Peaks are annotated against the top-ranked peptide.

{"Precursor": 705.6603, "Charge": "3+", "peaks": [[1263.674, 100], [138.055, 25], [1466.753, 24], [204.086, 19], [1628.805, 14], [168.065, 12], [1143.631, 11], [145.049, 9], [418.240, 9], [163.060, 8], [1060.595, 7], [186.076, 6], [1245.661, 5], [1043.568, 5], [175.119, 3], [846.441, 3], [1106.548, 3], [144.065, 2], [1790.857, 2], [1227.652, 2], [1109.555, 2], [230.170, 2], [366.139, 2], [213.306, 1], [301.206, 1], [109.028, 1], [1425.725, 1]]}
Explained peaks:
138.055 HexNAc fragment
144.065 HexNAc fragment
168.065 HexNAc-2H2O
175.119 y_1
186.076 HexNAc-H2O
204.086 HexNAc
230.170 whole tag
301.206 b_1
366.139 HexHexNAc
418.240 y_4
1060.595 Y0
1263.674 Y1
1466.753 Y2
1628.805 Y3
1790.857 Y4
Rank 1: (tmt)-AIN(HexNAc2Hex4)DTAAR
Estimated probability: 90%
Modifications: a TMT 6/10/11-plex tag on the N-terminus and an N-glycan of composition HexNAc2Hex4 on N3
Calculated monoisotopic mass: 2113.9576 Da
Mass error: +0.7 ppm
Cleavages seen: 3 of 7
Protein's organism: Homo sapiens
Neutral mass: 2113.959 Da
Order not fixed by the main ion series: I2-D4, T5-A7

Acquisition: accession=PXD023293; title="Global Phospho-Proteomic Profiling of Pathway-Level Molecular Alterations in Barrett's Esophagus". The sample is from Homo sapiens. Sample conditions: material: esophageal biopsy; multiplexed: Barrett's esophagus, paired adjacent normal and non-Barrett's control biopsies. Digestion enzyme: trypsin. Acquisition was done on Q Exactive HF-X. Processing: isotope clusters collapsed and converted to charge 1; other peaks left as measured.